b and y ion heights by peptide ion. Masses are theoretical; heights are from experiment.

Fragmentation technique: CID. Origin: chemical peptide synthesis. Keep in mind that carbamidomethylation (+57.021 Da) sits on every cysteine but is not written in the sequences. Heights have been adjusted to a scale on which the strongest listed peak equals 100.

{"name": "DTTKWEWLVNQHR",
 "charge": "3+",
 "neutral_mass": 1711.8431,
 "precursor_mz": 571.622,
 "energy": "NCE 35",
 "m_z": [554.279, 653.348, 634.320, 947.426, 1060.510, 327.178, 761.346, 440.236, 476.759, 530.759, 748.891, 766.432, 698.368, 312.178, 383.720, 474.217, 277.643, 541.281, 769.873, 175.119, 217.082, 318.130, 637.314, 952.511, 446.225, 580.293, 632.304, 701.344, 799.415, 1159.578],
 "I": [100, 70, 28, 28, 23, 19, 19, 16, 16, 15, 15, 15, 13, 11, 10, 10, 7, 7, 7, 6, 4, 3, 3, 3, 2, 2, 2, 2, 2, 2],
 "ion": ["y4", "y5", "y9 2+", "b7", "b8", "y5 2+", "b6", "y3", "y7 2+", "b8 2+", "y11 2+", "y6", "y10 2+", "y2", "y6 2+", "b7 2+", "y4 2+", "y8 2+", "b12 2+", "y1", "b2", "b3", "b10 2+", "y7", "b4", "b9 2+", "b5", "b11 2+", "y12 2+", "b9"]}

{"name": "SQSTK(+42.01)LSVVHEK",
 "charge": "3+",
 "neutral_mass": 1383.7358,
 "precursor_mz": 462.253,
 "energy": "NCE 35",
 "m_z": [585.330, 256.645, 216.098, 512.283, 541.814, 349.695, 619.822, 413.214, 437.237, 611.351, 698.383, 406.237, 555.301, 687.367, 276.155, 344.187, 491.290, 574.283, 147.113, 387.703, 404.178, 873.468],
 "I": [100, 16, 11, 10, 9, 8, 8, 6, 6, 5, 5, 3, 3, 3, 2, 2, 2, 2, 1, 1, 1, 1],
 "ion": ["y10 2+", "y4 2+", "b2", "y4", "y9 2+", "y6 2+", "b11 2+", "y3", "b8 2+", "y5", "y6", "y7 2+", "b10 2+", "b6", "y2", "b6 2+", "y8 2+", "b5", "y1", "b7 2+", "b4", "b8"]}

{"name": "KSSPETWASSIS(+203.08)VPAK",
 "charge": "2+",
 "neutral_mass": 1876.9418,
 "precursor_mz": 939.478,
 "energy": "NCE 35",
 "m_z": [315.203, 1174.574, 887.426, 788.399, 816.389, 1062.568, 991.531, 1575.790, 904.499, 704.383, 817.467, 1349.695, 1563.754, 1248.647, 414.271, 529.262, 1749.854, 875.431, 974.458, 1061.490, 630.309, 866.425, 587.791, 303.166, 1662.822, 782.380, 830.907, 831.915, 1478.737, 1731.844, 732.846, 739.872, 1464.685, 444.217],
 "I": [100, 60, 37, 35, 35, 33, 31, 31, 29, 27, 24, 23, 23, 20, 17, 14, 11, 10, 10, 10, 9, 7, 6, 5, 5, 4, 4, 3, 3, 3, 2, 2, 2, 1],
 "ion": ["y3", "b11", "b8", "y13 2+", "b7", "y9", "y8", "y13", "y7", "y5", "y6", "y11", "b13", "y10", "y4", "b5", "y15", "y15 2+", "b9", "b10", "b6", "b15 2+", "b11 2+", "b3", "y14", "b13 2+", "b14 2+", "y14 2+", "y12", "b15", "b12 2+", "y12 2+", "b12", "b8 2+"]}

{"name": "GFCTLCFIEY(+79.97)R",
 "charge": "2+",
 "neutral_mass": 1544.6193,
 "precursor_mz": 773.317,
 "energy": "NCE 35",
 "m_z": [744.806, 967.374, 660.275, 671.272, 547.191, 807.344, 1080.458, 1128.485, 418.149, 739.290, 1181.506, 886.359, 999.443, 579.260, 1371.515, 365.128, 466.175, 484.191, 540.733, 591.257, 404.175, 1341.537],
 "I": [100, 52, 51, 47, 37, 32, 25, 20, 19, 17, 16, 14, 14, 12, 10, 7, 6, 5, 5, 4, 3, 3],
 "ion": ["y10 2+", "y6", "y4", "y9 2+", "y3", "y5", "y7", "b9", "y2", "b6", "y8", "b7", "b8", "b5", "b10", "b3", "b4", "y6 2+", "y7 2+", "y8 2+", "y5 2+", "y9"]}

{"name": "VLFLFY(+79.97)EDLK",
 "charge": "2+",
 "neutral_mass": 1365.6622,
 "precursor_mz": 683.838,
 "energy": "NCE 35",
 "m_z": [894.365, 577.762, 1154.517, 1007.449, 747.296, 360.228, 473.312, 620.381, 1220.564, 213.160, 1107.480, 504.266, 634.304, 863.410, 260.197, 374.152, 375.224, 992.453],
 "I": [100, 58, 57, 53, 41, 31, 17, 17, 10, 9, 9, 8, 8, 5, 4, 2, 2, 2],
 "ion": ["y6", "y8 2+", "y8", "y7", "y5", "b3", "b4", "b5", "b9", "b2", "b8", "y4", "y9 2+", "b6", "y2", "y5 2+", "y3", "b7"]}

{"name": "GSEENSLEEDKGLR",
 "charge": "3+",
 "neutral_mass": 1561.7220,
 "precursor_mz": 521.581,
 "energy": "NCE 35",
 "m_z": [645.320, 709.842, 580.799, 423.719, 480.261, 359.198, 403.146, 294.677, 345.224, 237.163, 274.103, 523.777, 717.389, 846.432, 588.346],
 "I": [100, 66, 38, 18, 18, 7, 6, 4, 4, 2, 2, 2, 2, 2, 1],
 "ion": ["y11 2+", "y12 2+", "y10 2+", "y7 2+", "y8 2+", "y6 2+", "b4", "y5 2+", "y3", "y4 2+", "b3", "y9 2+", "y6", "y7", "y5"]}

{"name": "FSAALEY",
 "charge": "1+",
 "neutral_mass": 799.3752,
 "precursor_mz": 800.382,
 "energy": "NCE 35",
 "m_z": [619.309, 490.266, 377.182, 306.145, 566.282, 424.208, 495.245, 311.124],
 "I": [100, 39, 11, 6, 6, 5, 4, 1],
 "ion": ["b6", "b5", "b4", "b3", "y5", "y3", "y4", "y2"]}

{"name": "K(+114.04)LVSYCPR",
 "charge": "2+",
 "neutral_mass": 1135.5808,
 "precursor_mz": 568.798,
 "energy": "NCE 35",
 "m_z": [781.366, 682.298, 455.298, 356.229, 432.202, 595.266, 542.330, 705.393, 272.172, 865.424, 447.729, 894.450, 433.215, 175.119, 962.476],
 "I": [100, 81, 64, 34, 18, 15, 12, 12, 10, 8, 5, 5, 3, 2, 1],
 "ion": ["y6", "y5", "b3", "b2", "y3", "y4", "b4", "b5", "y2", "b6", "y7 2+", "y7", "b6 2+", "y1", "b7"]}

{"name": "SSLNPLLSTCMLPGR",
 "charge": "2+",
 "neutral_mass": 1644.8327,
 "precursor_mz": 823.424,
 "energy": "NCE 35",
 "m_z": [329.193, 921.428, 1317.654, 1244.649, 725.419, 913.499, 1204.570, 1034.512, 622.828, 834.396, 733.348, 442.277, 679.850, 612.335, 402.198, 573.318, 1147.596, 1471.776, 288.155, 736.392, 1358.692, 812.451, 499.251, 574.302, 1073.530, 1414.707],
 "I": [100, 91, 89, 75, 33, 29, 29, 26, 24, 21, 17, 15, 14, 10, 9, 8, 6, 6, 5, 5, 5, 4, 3, 3, 3, 2],
 "ion": ["y3", "y8", "b12", "y11", "b7", "b9", "b11", "y9", "y11 2+", "y7", "y6", "y4", "y12 2+", "b6", "b4", "y5", "y10", "y13", "b3", "y13 2+", "y12", "b8", "b5", "y10 2+", "b10", "b13"]}